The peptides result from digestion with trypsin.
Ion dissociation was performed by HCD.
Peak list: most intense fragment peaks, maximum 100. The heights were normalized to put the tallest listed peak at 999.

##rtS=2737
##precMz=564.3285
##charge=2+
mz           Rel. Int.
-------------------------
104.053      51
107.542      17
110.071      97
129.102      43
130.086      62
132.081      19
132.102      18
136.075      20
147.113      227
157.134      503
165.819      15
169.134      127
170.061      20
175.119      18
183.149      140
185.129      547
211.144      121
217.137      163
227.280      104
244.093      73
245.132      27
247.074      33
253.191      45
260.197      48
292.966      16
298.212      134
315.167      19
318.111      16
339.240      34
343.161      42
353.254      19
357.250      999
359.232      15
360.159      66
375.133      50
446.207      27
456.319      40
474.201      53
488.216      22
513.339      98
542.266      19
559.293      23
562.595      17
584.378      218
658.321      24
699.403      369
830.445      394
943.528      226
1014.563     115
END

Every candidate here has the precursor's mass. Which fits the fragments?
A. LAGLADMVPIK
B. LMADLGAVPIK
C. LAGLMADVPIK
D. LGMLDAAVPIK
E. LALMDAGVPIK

E

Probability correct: 99%
Peak labels: 104.053 [Imm-M], 129.102 [y1-H2O], 130.086 [y1-NH3], 147.113 [y1], 157.134 [a2], 183.149 [internal-PI-CO], 185.129 [b2], 211.144 [internal-PI], 217.137 [internal-LM-CO], 244.093 [internal-DAG], 245.132 [internal-LM], 247.074 [internal-MD], 260.197 [y2], 298.212 [b3], 318.111 [internal-MDA], 339.240 [y3-H2O], 343.161 [internal-DAGV], 357.250 [y3], 360.159 [internal-LMD], 375.133 [internal-MDAG], 456.319 [y4], 513.339 [y5], 584.378 [y6], 699.403 [y7], 830.445 [y8], 943.528 [y9], 1014.563 [y10]